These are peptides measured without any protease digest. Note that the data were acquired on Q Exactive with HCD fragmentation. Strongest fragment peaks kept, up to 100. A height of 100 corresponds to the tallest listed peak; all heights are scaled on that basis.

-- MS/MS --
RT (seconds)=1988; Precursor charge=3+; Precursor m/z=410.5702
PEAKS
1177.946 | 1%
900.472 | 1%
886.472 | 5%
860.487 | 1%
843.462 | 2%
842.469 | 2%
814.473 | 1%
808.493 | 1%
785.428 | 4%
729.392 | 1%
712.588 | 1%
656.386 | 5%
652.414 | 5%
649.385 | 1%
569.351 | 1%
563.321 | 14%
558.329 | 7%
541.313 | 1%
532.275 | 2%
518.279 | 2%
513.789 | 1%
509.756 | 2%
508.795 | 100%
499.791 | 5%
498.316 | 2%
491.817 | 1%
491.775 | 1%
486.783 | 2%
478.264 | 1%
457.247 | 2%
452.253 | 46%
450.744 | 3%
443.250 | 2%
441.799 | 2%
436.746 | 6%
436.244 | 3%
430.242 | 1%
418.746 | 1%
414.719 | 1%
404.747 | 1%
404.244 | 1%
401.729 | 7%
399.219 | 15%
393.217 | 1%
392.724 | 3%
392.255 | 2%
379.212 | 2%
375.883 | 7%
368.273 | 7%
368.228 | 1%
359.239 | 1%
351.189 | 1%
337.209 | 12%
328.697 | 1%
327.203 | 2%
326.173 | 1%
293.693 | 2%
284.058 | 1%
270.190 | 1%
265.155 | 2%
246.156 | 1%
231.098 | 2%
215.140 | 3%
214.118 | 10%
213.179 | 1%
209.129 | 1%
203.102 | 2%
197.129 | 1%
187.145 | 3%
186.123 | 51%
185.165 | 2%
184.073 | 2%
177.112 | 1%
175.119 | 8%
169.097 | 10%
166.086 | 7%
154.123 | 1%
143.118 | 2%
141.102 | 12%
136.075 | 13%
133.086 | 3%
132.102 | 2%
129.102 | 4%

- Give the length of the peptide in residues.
  Number of residues: 11.

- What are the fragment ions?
  175.12 -> y1 | 246.16 -> y2 | 359.24 -> y3 | 293.69 -> y5 2+ | 337.21 -> y6 2+ | 401.73 -> y7 2+ | 452.25 -> y8 2+ | 508.80 -> y9 2+ | 558.33 -> y10 2+ | 214.12 -> b2 | 327.20 -> b3 | 498.32 -> y4-NH3 | 569.35 -> y5-NH3 | 656.39 -> y6-NH3 | 328.70 -> y6-NH3 2+ | 785.43 -> y7-NH3 | 392.72 -> y7-H2O 2+ | 393.22 -> y7-NH3 2+ | 886.47 -> y8-NH3 | 443.25 -> y8-H2O 2+ | 499.79 -> y9-H2O 2+ | 186.12 -> a2 | 187.15 -> int(LT-CO) | 197.13 -> int(LT-H2O) | 203.10 -> int(TE-CO) | 215.14 -> int(LT) | 231.10 -> int(TE) | 270.19 -> int(RI)

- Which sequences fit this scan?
  NVLTESARIAR
Posterior probability: 0.99

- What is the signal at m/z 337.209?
  The peak at m/z 337.209 is y6 2+: the last 6 residues (SARIAR), charge 2+.

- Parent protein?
  Glutamine amidotransferase-like class 1 domain-containing protein 3, mitochondrial (GATD3, P0DPI2), residues 104 to 114.

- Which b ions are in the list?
  b2 and b3.